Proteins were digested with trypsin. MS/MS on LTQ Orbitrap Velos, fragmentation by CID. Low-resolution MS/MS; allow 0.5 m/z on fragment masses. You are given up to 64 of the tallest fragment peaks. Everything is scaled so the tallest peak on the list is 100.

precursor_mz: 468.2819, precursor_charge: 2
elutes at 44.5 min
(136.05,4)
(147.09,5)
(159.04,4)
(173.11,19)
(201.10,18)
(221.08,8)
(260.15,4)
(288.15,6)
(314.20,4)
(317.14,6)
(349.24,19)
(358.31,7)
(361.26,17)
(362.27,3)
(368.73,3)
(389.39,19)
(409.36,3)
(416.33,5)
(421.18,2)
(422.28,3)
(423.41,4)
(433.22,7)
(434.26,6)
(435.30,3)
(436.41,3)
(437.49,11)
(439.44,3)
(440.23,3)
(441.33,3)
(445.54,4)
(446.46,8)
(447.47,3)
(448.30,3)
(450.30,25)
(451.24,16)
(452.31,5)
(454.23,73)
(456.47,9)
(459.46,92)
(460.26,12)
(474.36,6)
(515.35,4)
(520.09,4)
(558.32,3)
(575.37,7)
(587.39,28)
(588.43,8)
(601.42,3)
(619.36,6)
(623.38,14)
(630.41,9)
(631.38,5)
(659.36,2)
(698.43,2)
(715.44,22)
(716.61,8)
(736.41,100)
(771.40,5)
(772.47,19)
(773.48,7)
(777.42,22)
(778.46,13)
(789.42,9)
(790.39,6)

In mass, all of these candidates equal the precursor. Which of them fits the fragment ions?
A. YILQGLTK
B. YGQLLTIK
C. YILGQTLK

Selected: B, YGQLLTIK. The b and y ions that match come to 6 for A, 12 for B and 8 for C.

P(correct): 99%
Peak identities: 147.09 -> y1 | 260.15 -> y2 | 361.26 -> y3 | 474.36 -> y4 | 587.39 -> y5 | 715.44 -> y6 | 772.47 -> y7 | 221.08 -> b2 | 575.37 -> b5 | 789.42 -> b7 | 698.43 -> y6-17 | 558.32 -> b5-17 | 659.36 -> b6-17 | 771.40 -> b7-18 | 349.24 -> b3 or y6-18^2 | 459.46 -> precursor-18^2 | 362.27 -> y3 M+1 | 588.43 -> y5 M+1 | 716.61 -> y6 M+1 | 773.48 -> y7 M+1 | 790.39 -> b7 M+1